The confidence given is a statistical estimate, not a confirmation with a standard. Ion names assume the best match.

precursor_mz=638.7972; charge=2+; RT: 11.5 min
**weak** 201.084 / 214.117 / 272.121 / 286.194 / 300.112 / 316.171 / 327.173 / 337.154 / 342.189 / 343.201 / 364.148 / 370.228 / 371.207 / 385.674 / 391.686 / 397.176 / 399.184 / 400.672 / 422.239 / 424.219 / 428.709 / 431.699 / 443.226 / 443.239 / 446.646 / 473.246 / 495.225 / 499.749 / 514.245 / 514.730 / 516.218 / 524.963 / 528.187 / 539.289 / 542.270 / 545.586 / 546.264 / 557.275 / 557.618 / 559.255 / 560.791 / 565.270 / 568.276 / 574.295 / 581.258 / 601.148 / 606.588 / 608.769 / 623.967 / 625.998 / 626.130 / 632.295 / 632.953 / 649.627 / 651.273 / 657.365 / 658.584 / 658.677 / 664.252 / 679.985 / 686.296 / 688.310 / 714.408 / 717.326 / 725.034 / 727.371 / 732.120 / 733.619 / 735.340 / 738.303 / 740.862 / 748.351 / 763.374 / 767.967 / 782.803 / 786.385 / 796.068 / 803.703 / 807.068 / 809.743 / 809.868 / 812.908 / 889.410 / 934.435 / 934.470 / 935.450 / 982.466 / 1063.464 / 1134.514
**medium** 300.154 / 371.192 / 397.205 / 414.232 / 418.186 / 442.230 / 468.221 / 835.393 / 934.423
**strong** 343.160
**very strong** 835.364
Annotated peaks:
651.273 y5
738.303 y6 +S
835.364 y7 +P
418.186 y7++
934.435 y8 +V
1063.464 y9 +E
1134.514 y10 +A
214.117 b3 +AAA
343.160 b4 +E
442.230 b5 +V
539.289 b6 +P
499.749 b10++
565.270 b11++ +M
559.255 y10-NH3++
424.219 b5-H2O
414.232 a5
300.154 int AEV
371.192 int AAEV
688.310 int PSRDTM
Assignment: AAAEVPSRDTME
Conf.: high, 99%
Elemental formula: C51H85N15O21S; Precursor mass error: +2.6 ppm; Share of listed intensity explained: 49%; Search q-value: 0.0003; Residues whose order the peaks leave open: R8-T10

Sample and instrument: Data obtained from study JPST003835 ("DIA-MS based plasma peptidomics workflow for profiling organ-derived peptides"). The sample under study is from Mus musculus. Conditions of this sample: material: hippocampus; extract: endogenous peptide extract. Measurement was carried out with no protease digestion. Data acquired on timsTOF HT.